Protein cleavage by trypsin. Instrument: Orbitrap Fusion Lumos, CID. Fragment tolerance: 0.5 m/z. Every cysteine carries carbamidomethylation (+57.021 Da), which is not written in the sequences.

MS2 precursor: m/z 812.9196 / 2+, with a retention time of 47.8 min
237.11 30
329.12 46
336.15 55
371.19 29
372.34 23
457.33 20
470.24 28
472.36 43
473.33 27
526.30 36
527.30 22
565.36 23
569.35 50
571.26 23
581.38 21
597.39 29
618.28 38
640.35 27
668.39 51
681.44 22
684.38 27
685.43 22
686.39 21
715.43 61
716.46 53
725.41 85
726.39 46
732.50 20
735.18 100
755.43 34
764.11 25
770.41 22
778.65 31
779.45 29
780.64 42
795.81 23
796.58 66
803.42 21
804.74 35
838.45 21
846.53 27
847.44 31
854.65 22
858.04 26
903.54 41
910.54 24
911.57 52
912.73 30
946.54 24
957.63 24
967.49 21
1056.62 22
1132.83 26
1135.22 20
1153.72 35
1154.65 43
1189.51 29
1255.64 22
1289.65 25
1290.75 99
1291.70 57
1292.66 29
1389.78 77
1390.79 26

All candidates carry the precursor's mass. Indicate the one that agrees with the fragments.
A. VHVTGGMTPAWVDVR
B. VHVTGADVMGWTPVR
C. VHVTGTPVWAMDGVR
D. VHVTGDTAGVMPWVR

Candidate B. Count of matched b and y ions: 6 for A, 14 for B, 4 for C and 5 for D.

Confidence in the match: 0.99
Labelled peaks:
715.43,y6
336.15,b3
472.36,y4
1153.72,b11
237.11,b2
371.19,y3
640.35,y5-H2O
846.53,y7
1289.65,y12
910.54,b9
565.36,b6
967.49,b10